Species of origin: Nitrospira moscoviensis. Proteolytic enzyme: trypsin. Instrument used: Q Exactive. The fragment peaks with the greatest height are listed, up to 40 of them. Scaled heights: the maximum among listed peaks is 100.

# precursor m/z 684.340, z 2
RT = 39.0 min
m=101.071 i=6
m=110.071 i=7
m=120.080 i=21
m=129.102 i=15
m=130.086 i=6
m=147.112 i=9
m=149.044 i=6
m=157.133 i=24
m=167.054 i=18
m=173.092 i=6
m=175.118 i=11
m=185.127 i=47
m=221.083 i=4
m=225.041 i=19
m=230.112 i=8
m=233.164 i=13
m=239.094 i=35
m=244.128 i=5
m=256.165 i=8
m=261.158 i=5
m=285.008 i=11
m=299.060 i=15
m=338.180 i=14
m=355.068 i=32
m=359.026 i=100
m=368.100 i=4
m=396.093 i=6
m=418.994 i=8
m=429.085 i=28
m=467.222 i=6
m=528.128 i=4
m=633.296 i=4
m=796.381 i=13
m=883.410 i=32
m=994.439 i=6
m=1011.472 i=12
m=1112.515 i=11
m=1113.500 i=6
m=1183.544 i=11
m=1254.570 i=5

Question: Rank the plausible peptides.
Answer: IAATQSLSEEYR, 99%

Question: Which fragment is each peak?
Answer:
185.127,b2
883.410,y7
157.133,a2
338.180,y2
796.381,y6
1011.472,y8
175.118,y1
1183.544,y10
1112.515,y9
256.165,b3
994.439,y8-NH3
467.222,y3
101.071,imm. Q
244.128,AAT internal

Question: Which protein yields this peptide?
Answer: ANTAR domain-containing protein (NITMOv2_1249, A0A0K2GAP7), residues 241 to 252.

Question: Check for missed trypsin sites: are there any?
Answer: No site was missed.

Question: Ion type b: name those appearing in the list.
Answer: b2 and b3.

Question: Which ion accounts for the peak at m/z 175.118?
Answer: The peak at m/z 175.118 is the ion y1, which here means the last residue (R), charge 1+.